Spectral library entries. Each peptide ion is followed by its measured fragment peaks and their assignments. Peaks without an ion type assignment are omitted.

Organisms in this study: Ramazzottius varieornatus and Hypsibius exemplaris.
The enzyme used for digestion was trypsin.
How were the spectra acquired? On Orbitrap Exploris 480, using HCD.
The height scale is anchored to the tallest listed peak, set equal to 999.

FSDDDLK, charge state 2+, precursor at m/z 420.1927
BEGIN PEAKS
120.081 (999) = immonium F
129.102 (62) = y1-H2O
130.086 (29) = y1-NH3
147.113 (99) = y1
203.066 (27) = internal SD
207.113 (119) = a2
231.061 (18) = internal DD
235.108 (41) = b2
242.187 (15) = y2-H2O
260.197 (153) = y2
318.093 (16) = internal SDD
346.088 (54) = internal DDD
375.223 (35) = y3
433.120 (81) = internal SDDD
490.252 (46) = y4
605.278 (115) = y5
674.294 (21) = y6-H2O
692.310 (356) = y6
END PEAKS
Confidence: very strong, 99%